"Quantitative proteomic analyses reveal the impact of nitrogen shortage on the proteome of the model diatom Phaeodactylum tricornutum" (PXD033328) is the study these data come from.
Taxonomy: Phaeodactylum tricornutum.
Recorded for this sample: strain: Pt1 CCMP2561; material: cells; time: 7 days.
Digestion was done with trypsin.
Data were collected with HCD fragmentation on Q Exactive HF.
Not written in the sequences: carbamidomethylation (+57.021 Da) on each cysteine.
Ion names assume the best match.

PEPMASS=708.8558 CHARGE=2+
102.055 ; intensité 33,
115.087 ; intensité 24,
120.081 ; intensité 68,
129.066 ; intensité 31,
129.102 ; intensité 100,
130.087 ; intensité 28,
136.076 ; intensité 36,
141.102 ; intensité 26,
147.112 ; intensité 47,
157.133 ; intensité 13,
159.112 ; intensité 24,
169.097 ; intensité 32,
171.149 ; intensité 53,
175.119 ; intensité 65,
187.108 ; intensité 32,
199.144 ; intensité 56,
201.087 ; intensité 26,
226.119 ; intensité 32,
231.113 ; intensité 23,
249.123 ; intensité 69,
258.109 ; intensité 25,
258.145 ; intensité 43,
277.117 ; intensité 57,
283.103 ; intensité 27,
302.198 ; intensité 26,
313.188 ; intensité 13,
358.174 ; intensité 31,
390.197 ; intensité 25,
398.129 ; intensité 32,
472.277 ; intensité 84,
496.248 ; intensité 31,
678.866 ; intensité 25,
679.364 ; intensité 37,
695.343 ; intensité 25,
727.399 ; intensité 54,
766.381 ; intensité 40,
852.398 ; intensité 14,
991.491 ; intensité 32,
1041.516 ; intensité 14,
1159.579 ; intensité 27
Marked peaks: y1 +K 147.112, y4 +PVE 472.277, y7 +PGT 727.399, y10 +AEN 1041.516, b2 +EF 277.117, y1-H2O 129.102, y1-NH3 130.087, y2-H2O 258.145, b3-H2O 358.174, a1 102.055, a2 249.123, immonium F 120.081
Candidate sequences: {"EFVAENPGTPVEK": "very likely, 90%"}
Formula: C63H97N15O22 | Theoretical neutral mass: 1415.6933 Da | Error: +2.7 ppm | Matched intensity: 42% | Cleavages seen: 5 of 12 | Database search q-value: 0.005 | Measured neutral mass: 1415.697 Da